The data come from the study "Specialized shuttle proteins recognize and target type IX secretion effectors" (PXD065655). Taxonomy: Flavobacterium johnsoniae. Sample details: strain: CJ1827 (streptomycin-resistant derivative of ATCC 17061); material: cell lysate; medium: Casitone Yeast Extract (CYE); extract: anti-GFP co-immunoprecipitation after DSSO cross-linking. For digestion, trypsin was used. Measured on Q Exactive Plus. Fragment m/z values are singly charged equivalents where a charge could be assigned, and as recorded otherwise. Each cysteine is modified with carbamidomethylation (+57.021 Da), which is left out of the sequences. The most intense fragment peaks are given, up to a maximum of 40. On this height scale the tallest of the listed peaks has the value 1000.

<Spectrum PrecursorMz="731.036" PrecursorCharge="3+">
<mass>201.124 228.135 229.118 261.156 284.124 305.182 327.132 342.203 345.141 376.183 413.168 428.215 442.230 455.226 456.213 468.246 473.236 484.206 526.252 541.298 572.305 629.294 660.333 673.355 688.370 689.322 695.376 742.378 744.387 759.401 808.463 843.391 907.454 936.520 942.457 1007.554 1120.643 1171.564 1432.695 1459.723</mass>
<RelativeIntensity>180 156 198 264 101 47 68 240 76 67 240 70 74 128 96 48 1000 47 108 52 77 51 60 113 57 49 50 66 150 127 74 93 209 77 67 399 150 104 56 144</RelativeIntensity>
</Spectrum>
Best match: INVDVFAPGEEIYATVPN[+0.9840]NK
Confidence: 85%
Not ruled out: INVDVFAPGEEIYATVPNN[+0.9840]K, probability 10%
The peaks do not settle the modification site.
Elemental formula: C99H151N23O33; Calculated mass: 2190.0845 Da; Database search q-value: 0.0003; Measured neutral mass: 2190.086 Da; Stretches of unproven order: I1-N2, V3-D4, P8-E11, N19-K20
Peak labels (top candidate): 201.124 [int TV] | 228.135 [b2] | 261.156 [y2] | 284.124 [int PGE] | 327.132 [int PN[+0.9840]N] | 376.183 [y3] | 413.168 [int PGEE] | 428.215 [int NVDV] | 442.230 [b4] | 455.226 [y4-H2O] | 456.213 [y4-NH3] | 473.236 [y4] | 526.252 [int PGEEI] | 541.298 [b5] | 572.305 [y5] | 673.355 [y6] | 688.370 [b6] | 742.378 [b7-NH3] | 744.387 [y7] | 759.401 [b7] | 907.454 [y8] | 1171.564 [b11] | 1432.695 [y13]